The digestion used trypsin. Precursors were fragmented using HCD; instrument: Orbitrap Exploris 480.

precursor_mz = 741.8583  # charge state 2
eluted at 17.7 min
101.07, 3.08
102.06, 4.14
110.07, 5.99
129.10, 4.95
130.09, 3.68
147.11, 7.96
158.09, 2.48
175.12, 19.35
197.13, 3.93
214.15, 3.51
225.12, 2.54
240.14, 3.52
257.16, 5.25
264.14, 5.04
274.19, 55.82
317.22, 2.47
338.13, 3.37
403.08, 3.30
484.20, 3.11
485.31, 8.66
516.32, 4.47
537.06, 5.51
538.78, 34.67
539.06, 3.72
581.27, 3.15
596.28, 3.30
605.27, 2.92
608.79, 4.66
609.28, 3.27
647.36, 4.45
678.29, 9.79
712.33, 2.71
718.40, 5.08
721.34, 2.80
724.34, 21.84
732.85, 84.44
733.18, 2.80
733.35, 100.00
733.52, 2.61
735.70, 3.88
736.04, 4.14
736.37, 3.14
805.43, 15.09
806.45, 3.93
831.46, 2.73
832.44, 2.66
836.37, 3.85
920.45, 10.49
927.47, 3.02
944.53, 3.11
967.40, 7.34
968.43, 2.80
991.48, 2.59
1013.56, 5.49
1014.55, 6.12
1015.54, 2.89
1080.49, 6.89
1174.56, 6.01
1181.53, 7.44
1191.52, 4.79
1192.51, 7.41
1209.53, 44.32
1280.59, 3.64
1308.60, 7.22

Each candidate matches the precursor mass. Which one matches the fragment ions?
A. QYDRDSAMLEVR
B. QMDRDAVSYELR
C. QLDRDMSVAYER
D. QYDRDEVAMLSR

QYDRDSAMLEVR, listed as A. b and y ions matched to peaks: 16 for A, 2 for B, 2 for C and 6 for D.

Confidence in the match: confident
Labelled peaks: 101.07 [a1] | 102.06 [Imm-E] | 158.09 [y1-NH3] | 175.12 [y1] | 257.16 [y2-NH3] | 264.14 [a2] | 274.19 [y2] | 484.20 [b8²⁺] | 516.32 [y4] | 538.78 [y9²⁺] | 605.27 [b10²⁺] | 647.36 [y5] | 678.29 [b5] | 718.40 [y6] | 732.85 [parent-H2O²⁺] | 733.35 [parent-NH3²⁺] | 805.43 [y7] | 836.37 [b7] | 920.45 [y8] | 967.40 [b8] | 1080.49 [b9] | 1174.56 [y10-NH3] | 1181.53 [a10] | 1191.52 [b10-H2O] | 1192.51 [b10-NH3] | 1209.53 [b10] | 1308.60 [b11]